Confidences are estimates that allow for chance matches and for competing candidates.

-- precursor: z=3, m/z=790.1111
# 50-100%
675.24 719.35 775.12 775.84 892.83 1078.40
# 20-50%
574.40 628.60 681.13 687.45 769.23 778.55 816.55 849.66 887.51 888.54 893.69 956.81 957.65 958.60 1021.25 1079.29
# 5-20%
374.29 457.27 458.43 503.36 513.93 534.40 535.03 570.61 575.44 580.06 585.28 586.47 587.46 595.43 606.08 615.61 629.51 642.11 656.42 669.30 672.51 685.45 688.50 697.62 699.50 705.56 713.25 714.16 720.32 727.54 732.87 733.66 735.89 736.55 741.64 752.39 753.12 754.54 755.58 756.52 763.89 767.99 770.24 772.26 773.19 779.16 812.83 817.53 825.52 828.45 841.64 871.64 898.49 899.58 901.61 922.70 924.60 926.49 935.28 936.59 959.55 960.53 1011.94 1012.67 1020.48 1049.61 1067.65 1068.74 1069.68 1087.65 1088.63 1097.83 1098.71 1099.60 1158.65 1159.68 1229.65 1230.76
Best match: NVDQKSLLQLAAEAAELAEKAR - 0.99
PTMs: none | Molecular formula: C101H174N30O35 | Matched intensity: 41% | Cleavages seen: 16 of 21 | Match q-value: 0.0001 | Precursor neutral mass: 2367.311 Da
What each peak is:
374.29: y3
457.27: b4
503.36: y4
513.93: b9^2+
574.40: y5
575.44: y5 M+1
580.06: y11^2+
585.28: b5
606.08: b11^2+
615.61: y12^2+
687.45: y6
688.50: y6 M+1
719.35: y20^3+
735.89: y14^2+
741.64: b14^2+
816.55: y7
817.53: y7 M+1
841.64: b16^2+
887.51: y8
888.54: y8 M+1
892.83: y17^2+
924.60: b18-H2O^2+
956.81: y18^2+
958.60: y9
959.55: y9 M+1
1078.40: y20^2+
1087.65: y10
1088.63: y10 M+1
1097.83: b21^2+
1158.65: y11
1159.68: y11 M+1
1229.65: y12
1230.76: y12 M+1

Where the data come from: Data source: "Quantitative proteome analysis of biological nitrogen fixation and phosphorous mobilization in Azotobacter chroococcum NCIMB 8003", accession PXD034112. Sample conditions: organism: Azotobacter chroococcum; strain: NCIMB 8003; material: cells. Peptides were produced with trypsin as the protease. MS/MS on Orbitrap Fusion, fragmentation by CID. Fragments were measured at unit resolution, so match them within 0.5 m/z.